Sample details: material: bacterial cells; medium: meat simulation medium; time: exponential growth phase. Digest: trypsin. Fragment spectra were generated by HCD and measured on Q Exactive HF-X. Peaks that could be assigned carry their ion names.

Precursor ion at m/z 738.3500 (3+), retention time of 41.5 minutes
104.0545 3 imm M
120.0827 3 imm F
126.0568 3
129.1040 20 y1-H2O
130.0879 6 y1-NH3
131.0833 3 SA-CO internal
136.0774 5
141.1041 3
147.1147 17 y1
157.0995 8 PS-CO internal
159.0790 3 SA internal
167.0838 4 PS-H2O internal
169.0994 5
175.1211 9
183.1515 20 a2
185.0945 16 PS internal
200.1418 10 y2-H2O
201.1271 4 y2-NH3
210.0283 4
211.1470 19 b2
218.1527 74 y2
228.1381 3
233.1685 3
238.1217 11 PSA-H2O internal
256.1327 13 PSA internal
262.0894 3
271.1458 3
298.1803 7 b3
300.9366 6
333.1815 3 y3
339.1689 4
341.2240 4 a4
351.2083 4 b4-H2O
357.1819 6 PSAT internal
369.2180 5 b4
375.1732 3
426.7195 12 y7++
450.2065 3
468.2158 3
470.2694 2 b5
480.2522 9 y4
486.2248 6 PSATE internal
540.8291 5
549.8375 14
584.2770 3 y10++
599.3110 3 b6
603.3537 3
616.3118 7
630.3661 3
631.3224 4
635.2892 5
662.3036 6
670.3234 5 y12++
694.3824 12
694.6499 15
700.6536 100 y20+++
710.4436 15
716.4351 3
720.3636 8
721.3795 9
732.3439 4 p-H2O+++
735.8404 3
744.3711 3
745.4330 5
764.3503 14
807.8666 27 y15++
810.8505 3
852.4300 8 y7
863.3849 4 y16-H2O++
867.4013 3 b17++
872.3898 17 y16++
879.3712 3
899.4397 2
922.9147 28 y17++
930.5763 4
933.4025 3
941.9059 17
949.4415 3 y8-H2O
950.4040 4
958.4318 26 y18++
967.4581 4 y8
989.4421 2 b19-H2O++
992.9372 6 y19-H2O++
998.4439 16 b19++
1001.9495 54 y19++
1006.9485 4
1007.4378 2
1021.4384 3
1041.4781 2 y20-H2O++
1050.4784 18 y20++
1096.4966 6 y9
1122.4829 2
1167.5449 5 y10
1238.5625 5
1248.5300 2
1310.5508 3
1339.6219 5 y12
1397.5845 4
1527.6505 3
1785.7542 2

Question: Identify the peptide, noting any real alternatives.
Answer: IPSATEAGM(ox)TAAEDTRDFDAK
Conf.: 99%
Lower-ranked matches: none in contention